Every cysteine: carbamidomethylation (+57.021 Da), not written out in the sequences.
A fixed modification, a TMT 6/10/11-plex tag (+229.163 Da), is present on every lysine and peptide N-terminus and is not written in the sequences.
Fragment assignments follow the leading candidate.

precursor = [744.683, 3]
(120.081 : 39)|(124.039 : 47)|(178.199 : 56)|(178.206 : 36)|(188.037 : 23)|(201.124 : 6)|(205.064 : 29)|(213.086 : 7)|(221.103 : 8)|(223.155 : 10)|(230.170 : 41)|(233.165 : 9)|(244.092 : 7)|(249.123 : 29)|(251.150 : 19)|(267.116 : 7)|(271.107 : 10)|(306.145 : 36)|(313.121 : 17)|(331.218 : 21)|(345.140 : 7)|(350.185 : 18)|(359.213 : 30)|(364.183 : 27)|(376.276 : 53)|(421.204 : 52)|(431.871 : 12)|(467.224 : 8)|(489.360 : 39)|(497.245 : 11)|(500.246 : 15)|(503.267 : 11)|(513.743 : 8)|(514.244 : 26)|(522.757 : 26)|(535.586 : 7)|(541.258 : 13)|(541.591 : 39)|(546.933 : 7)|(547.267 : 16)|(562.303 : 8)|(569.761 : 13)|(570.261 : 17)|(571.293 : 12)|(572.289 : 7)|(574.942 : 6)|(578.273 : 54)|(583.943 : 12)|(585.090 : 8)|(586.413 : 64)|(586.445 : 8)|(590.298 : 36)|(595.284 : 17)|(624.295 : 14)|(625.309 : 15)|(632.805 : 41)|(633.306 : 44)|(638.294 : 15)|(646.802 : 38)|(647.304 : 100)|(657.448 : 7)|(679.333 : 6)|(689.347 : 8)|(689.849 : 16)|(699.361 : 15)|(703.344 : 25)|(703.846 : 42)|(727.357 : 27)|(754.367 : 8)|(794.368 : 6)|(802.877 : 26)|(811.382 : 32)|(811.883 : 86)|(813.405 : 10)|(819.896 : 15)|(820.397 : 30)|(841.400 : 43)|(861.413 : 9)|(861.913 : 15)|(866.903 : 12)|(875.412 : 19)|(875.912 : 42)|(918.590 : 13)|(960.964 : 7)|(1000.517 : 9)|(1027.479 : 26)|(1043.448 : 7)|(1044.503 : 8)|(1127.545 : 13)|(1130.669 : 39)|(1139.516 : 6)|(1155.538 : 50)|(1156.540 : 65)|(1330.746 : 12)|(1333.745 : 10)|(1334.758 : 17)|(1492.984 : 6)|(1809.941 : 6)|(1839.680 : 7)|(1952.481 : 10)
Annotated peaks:
- y2, 313.12
- b1, 359.21
- b3, 503.27
- b4, 590.30
- b5, 727.36
- b5^2, 364.18
- b6, 841.40
- b6^2, 421.20
- b7, 1027.48
- b7^2, 514.24
- b8, 1155.54
- b8^2, 578.27
- b9^2, 646.80
- b10^2, 703.34
- b12^2, 811.38
- b13^2, 875.41
- y2-64, 249.12
- y3-64, 306.15
- b4-18, 572.29
- b8-17^2, 569.76
- b9-17^2, 638.29
- b13-17^2, 866.90
- a1, 331.22
- a4, 562.30
- a5, 699.36
- a6, 813.41
- a8, 1127.55
- internal TDQ, 345.14
- internal HITD, 467.22
- immonium F, 120.08
- tag ion, 230.17
- b8-17^2 13C, 570.26
- b10^2 13C, 703.85
- b8 13C, 1156.54
First choice: EGSSHNWQHITDQIGM(+15.99)F, 99%
Modifications: oxidation on M16; Bond coverage: 12 of 16; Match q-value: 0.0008; From protein: Aspartate aminotransferase, mitochondrial (Got2, P05202); Taxon: Mus musculus; Measured neutral mass: 2231.027 Da; Stretches of unproven order: G2-S3, T11-D12, I14-G15, M16-F17

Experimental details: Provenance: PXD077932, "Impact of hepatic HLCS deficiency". The sample derives from Mus musculus. The sample: run type: fraction series; material: liver; genotype: Hlcs floxed; time: 24 h fasted; tmt mix: eGFP-injected control and iCre-injected Hlcs liver knockout; fraction: 14. Enzymatic digestion was performed using trypsin. Tandem mass spectra were obtained on Orbitrap Fusion Lumos by means of HCD fragmentation.